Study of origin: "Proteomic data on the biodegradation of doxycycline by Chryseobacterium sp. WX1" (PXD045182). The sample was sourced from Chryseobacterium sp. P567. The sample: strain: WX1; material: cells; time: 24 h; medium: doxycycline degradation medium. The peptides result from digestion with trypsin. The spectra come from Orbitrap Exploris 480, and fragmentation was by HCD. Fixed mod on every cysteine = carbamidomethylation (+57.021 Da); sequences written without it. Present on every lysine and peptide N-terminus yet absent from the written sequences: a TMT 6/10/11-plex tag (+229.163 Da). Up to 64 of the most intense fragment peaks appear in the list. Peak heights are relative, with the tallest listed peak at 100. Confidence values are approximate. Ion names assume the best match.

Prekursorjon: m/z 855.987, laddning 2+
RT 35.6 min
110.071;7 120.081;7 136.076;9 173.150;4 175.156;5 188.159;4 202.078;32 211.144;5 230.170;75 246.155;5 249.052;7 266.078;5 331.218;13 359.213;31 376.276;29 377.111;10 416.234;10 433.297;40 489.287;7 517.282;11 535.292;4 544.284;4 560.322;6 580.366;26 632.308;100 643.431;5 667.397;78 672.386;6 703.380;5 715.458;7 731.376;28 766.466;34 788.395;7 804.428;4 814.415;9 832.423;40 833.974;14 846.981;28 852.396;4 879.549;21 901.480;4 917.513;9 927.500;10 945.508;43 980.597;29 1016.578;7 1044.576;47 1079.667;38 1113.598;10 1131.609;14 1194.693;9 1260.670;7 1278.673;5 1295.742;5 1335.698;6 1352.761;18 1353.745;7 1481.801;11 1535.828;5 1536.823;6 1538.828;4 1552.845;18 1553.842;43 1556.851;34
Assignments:
376.276 y1
433.297 y2
580.366 y3
667.397 y4
766.466 y5
879.549 y6
980.597 y7
1079.667 y8
1194.693 y9
1295.742 y10
1352.761 y11
359.213 b1
416.234 b2
517.282 b3
632.308 b4
731.376 b5
832.423 b6
945.508 b7
1044.576 b8
1131.609 b9
1278.673 b10
1335.698 b11
814.415 b6-H2O
927.500 b7-H2O
1113.598 b9-H2O
1260.670 b10-H2O
331.218 a1
489.287 a3
703.380 a5
804.428 a6
917.513 a7
1016.578 a8
846.981 parent-H2O++
120.081 Imm-F
230.170 tag ion
What it could be:
#1 EGTDVTLVSFGK: 99%
Mods: only the fixed ones; Calculated mass: 1709.9605 Da; Explained intensity: 75%; Bond coverage: 11 of 11; From protein: Pyruvate dehydrogenase (AOB46_20320, A0A0N0ZUN6); Location: 200-211